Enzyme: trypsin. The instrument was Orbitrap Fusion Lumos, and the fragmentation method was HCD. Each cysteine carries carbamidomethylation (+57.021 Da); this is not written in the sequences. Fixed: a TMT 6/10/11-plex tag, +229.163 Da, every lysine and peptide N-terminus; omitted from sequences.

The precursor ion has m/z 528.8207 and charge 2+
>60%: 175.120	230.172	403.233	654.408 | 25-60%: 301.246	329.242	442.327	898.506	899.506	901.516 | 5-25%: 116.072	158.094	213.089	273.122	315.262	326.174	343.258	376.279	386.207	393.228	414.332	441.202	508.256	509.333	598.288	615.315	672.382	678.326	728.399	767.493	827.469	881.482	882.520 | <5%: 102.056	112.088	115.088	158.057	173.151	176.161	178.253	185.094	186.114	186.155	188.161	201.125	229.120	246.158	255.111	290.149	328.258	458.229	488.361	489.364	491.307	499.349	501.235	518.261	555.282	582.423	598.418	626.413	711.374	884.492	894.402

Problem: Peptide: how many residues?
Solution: Residue count: 7.

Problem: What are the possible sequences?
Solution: VLPDLDR
Confidence: 99%

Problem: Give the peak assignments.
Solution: 175.120 [y1], 654.408 [b4], 403.233 [y3], 230.172 [whole tag], 442.327 [b2], 329.242 [b1], 301.246 [a1], 728.399 [y6], 615.315 [y5], 882.520 [b6], 273.122 [y2-NH3], 158.094 [y1-NH3], 213.089 [internal PD], 598.288 [y5-NH3], 441.202 [internal PDLD], 326.174 [internal LPD], 414.332 [a2], 767.493 [b5], 386.207 [y3-NH3], 229.120 [internal DL], 112.088 [imm R-NH3], 626.413 [a4], 290.149 [y2], 501.235 [y4-NH3], 711.374 [y6-NH3], 518.261 [y4], 201.125 [internal DL-CO], 185.094 [internal PD-CO]

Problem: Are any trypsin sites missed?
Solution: Zero missed sites.

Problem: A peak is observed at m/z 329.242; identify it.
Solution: At m/z 329.242: b1, corresponding to the first residue (V), charge 1+.

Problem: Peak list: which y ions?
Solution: y1, y2, y3, y4, y5 and y6.

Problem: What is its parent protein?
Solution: Prokaryotic membrane lipoprotein lipid attachment site profile (Dhaf_1643, B8FPG4), residues 206 to 212.